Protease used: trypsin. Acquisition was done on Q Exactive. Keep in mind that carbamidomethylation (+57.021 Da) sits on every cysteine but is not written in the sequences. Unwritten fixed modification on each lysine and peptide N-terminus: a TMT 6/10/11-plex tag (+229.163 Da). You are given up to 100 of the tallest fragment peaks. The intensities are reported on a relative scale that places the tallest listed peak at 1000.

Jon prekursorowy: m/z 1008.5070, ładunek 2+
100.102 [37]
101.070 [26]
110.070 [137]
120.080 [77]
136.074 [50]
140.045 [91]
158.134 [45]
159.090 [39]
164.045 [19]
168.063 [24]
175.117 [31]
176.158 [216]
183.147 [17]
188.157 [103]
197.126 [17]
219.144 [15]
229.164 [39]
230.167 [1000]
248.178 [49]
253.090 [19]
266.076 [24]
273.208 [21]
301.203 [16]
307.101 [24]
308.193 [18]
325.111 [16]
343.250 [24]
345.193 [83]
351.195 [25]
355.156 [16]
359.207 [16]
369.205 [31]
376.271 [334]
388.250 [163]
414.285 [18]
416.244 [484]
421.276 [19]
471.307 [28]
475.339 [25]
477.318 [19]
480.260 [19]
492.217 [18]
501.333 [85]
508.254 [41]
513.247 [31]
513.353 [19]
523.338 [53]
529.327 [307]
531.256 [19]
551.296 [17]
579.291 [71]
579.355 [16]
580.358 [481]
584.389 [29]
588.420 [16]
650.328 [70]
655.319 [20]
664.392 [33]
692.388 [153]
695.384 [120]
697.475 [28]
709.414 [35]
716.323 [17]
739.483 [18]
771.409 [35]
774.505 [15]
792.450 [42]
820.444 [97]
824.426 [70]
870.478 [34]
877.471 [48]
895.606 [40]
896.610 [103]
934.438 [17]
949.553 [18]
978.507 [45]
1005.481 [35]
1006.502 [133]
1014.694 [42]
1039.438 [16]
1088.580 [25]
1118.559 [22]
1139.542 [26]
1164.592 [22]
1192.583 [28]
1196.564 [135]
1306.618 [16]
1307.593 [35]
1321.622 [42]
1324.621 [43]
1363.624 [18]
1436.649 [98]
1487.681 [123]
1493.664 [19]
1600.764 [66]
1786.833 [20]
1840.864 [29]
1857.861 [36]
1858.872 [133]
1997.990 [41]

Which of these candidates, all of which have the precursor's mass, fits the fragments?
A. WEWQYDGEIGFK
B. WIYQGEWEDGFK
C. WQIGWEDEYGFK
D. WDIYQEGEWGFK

B; WIYQGEWEDGFK. How many b and y ions match? 7 for A, 20 for B, 7 for C and 7 for D.

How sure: 0.99
Fragment matches:
376.271 → y1 +K
523.338 → y2 +F
580.358 → y3 +G
695.384 → y4 +D
824.426 → y5 +E
1139.542 → y7 +EW
1196.564 → y8 +G
1324.621 → y9 +Q
1487.681 → y10 +Y
1600.764 → y11 +I
416.244 → b1 +W
529.327 → b2 +I
692.388 → b3 +Y
820.444 → b4 +Q
877.471 → b5 +G
1006.502 → b6 +E
1192.583 → b7 +W
1321.622 → b8 +E
1436.649 → b9 +D
1493.664 → b10 +G
1306.618 → y9-18
1307.593 → y9-17
388.250 → a1
501.333 → a2
664.392 → a3
792.450 → a4
978.507 → a6
1164.592 → a7
101.070 → immonium Q
120.080 → immonium F
136.074 → immonium Y
159.090 → immonium W
230.167 → intact tag